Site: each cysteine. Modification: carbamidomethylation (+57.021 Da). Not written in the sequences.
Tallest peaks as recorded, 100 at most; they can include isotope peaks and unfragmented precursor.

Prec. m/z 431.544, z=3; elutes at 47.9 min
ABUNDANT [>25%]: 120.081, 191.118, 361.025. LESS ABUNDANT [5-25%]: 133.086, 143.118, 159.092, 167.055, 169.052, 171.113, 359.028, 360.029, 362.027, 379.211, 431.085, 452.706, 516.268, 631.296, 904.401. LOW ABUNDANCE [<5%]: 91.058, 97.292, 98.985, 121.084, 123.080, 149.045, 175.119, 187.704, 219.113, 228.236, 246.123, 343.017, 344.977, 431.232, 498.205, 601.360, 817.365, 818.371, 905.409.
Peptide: AFGLSWDHFGR [99%]
Modified residues: none; Backbone bonds with an ion: 7 of 10; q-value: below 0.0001; Source protein: Methionine--tRNA ligase (metG, B8H5U4); Position in protein: 84-94; Order not fixed by the main ion series: A1-F2, G3-L4, F9-G10
Ions assigned: imm(F) = 120.081, imm(F)+i = 121.084, internal-GL-CO = 143.118, imm(W) = 159.092, internal-GL = 171.113, y(1) = 175.119, a(2) = 191.118, b(2) = 219.113, y(3) = 379.211, y(7)^2 = 452.706, y(4) = 516.268, y(5) = 631.296, y(6) = 817.365, y(6)+i = 818.371, y(7) = 904.401, y(7)+i = 905.409

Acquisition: Sampled organism(s): Caulobacter vibrioides. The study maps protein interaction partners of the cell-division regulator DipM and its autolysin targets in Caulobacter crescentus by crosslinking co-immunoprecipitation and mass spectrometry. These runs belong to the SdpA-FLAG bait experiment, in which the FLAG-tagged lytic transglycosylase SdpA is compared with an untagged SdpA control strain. Conditions of this sample: strain: NA1000 derivative; material: cells; extract: anti-FLAG co-immunoprecipitation after formaldehyde crosslinking. Digestion was done with trypsin. Spectra from Q Exactive Plus, fragmentation method HCD.